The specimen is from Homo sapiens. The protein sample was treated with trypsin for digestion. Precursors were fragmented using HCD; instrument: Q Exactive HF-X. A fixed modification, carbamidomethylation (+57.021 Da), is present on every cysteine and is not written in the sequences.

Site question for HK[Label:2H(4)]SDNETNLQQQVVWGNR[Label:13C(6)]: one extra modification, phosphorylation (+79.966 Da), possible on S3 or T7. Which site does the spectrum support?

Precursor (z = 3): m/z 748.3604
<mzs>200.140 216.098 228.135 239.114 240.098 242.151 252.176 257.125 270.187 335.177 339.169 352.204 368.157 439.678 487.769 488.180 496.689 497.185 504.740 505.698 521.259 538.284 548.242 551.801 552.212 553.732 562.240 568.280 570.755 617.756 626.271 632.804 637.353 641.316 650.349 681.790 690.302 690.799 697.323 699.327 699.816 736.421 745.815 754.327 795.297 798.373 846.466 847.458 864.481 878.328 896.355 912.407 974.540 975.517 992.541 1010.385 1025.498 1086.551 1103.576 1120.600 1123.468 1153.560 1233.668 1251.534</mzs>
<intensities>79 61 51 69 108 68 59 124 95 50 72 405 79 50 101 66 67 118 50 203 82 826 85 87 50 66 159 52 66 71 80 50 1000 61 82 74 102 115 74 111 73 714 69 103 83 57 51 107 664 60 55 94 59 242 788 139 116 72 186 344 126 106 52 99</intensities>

The modification must be on S3, not on T7, to fit b4 at 552.212 and b6 at 795.297. Site assignment: S3 (HK[Label:2H(4)]S[Phospho]DNETNLQQQVVWGNR[Label:13C(6)]).

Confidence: almost certain, 99%
Peak assignments:
- 200.140: internal NL-CO
- 216.098: internal TN
- 228.135: internal NL
- 242.151: internal LQ
- 252.176: b2-H2O
- 257.125: internal QQ
- 270.187: b2
- 335.177: y3-NH3
- 352.204: y3
- 496.689: b8-H2O 2+
- 497.185: b8-NH3 2+
- 505.698: b8 2+
- 521.259: y4-NH3
- 538.284: y4
- 552.212: b4
- 553.732: b9-NH3 2+
- 562.240: b9 2+
- 568.280: b5-H3PO4
- 617.756: b10-NH3 2+
- 626.271: b10 2+
- 637.353: y5
- 641.316: b11-H3PO4 2+
- 681.790: b11-NH3 2+
- 690.302: b11 2+
- 690.799: b11 2+ isotope
- 697.323: b6-H3PO4
- 736.421: y6
- 745.815: b12-NH3 2+
- 754.327: b12 2+
- 795.297: b6
- 798.373: b7-H3PO4
- 847.458: y7-NH3
- 864.481: y7
- 878.328: b7-H2O
- 896.355: b7
- 912.407: b8-H3PO4
- 975.517: y8-NH3
- 992.541: y8
- 1010.385: b8
- 1025.498: b9-H3PO4
- 1103.576: y9-NH3
- 1120.600: y9
- 1123.468: b9
- 1153.560: b10-H3PO4
- 1251.534: b10